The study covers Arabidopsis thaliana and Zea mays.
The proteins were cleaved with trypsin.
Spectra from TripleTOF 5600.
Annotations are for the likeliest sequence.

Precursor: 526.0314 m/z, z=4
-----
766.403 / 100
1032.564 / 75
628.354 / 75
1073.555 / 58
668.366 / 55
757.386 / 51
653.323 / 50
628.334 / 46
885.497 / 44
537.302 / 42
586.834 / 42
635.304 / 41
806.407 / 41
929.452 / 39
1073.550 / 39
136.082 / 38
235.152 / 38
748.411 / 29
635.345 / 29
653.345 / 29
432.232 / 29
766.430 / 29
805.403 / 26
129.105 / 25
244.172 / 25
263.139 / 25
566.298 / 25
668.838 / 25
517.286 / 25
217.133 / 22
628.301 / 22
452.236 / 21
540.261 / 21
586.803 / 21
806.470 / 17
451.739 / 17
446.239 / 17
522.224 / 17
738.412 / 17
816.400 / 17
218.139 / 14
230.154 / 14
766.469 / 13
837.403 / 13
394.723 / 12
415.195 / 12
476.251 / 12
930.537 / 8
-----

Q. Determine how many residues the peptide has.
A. Length: 18 residues.

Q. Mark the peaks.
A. 432.232 = y3, 628.334 = y5, 757.386 = y6, 885.497 = y7, 1073.555 = y9, 537.302 = y9(2+), 586.803 = y10(2+), 668.366 = y11(2+), 540.261 = b5, 653.323 = b6, 766.403 = b7, 929.452 = b8, 415.195 = y3-NH3, 522.224 = b5-H2O, 635.304 = b6-H2O, 748.411 = b7-H2O, 738.412 = a7, 230.154 = internal TK, 263.139 = internal YV

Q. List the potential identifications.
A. TVDHSLIYVSTKEPVQER - 0.99

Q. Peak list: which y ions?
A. y3, y5, y6, y7, y9, y10 and y11.

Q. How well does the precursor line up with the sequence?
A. Computed m/z 526.0286, giving +5.4 ppm error.

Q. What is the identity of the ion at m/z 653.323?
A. mz=653.323; ion=b6; description=the first 6 residues (TVDHSL), charge 1+

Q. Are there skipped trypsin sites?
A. The count is 1, after K12.